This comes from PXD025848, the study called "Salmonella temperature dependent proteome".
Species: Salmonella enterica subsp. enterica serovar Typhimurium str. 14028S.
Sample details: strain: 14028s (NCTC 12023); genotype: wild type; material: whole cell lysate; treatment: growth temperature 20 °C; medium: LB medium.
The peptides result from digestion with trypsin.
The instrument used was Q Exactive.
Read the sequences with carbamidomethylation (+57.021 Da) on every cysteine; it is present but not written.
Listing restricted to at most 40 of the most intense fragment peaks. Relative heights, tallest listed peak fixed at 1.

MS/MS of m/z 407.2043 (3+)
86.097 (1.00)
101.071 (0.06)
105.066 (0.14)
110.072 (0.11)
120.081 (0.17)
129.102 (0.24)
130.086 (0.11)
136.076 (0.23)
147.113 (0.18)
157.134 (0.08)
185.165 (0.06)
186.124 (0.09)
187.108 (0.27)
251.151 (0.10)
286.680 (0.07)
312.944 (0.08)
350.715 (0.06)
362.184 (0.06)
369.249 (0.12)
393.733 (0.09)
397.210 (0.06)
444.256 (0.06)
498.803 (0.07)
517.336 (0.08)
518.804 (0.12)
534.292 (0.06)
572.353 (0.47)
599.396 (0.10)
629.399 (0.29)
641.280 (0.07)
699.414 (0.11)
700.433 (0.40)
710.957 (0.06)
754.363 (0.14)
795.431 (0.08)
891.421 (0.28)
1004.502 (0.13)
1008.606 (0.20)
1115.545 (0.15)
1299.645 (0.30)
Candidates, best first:
1. SQLHLDESYK [99%]
Error: +2.5 ppm | Share of listed intensity explained: 42% | Order not shown by the fragments: S1-Q2, D6-E7, S8-Y9
Peak assignments:
147.113 → y1 +K
397.210 → y3 +SY
641.280 → y5 +DE
754.363 → y6 +L
891.421 → y7 +H
1004.502 → y8 +L
129.102 → y1-H2O
130.086 → y1-NH3
1115.545 → y9-NH3
86.097 → imm. L/I
101.071 → imm. Q
110.072 → imm. H
136.076 → imm. Y